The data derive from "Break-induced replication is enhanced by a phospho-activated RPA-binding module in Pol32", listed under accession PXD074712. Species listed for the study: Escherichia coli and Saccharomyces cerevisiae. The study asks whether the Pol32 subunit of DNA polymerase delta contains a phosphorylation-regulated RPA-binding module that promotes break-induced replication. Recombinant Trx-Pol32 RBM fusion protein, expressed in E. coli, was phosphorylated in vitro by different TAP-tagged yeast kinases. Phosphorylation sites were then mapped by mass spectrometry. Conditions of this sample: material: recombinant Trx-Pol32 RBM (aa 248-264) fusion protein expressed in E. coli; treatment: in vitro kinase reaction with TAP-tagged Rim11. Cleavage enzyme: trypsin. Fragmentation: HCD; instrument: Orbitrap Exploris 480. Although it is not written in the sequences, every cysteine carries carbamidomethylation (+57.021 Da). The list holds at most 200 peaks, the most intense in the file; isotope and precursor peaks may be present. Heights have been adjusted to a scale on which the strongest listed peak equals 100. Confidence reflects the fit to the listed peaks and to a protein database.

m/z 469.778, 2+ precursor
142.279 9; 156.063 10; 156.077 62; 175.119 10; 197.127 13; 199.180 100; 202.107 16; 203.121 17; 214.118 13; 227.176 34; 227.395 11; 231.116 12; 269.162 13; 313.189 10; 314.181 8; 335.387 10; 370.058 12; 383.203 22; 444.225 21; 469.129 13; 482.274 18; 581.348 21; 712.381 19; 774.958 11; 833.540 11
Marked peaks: 156.08: y(1), 269.16: y(2), 383.20: y(3), 482.27: y(4), 581.35: y(5), 712.38: y(6), 227.18: b(2), 199.18: a(2), 203.12: MV-CO internal, 214.12: VN internal, 231.12: MV internal, 313.19: VVN internal, 444.23: MVVN internal
Assignment: LLMVVNIH
Reliability: very high
PTMs: none
Theoretical neutral mass: 937.5419 Da
Share of listed intensity explained: 73%
Bonds covered: 6 of 7
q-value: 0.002
Protein: UPF0294 protein YafD (yafD, P0A8U4)
Organism: Escherichia coli
Peptide ends: one end was not made by the enzyme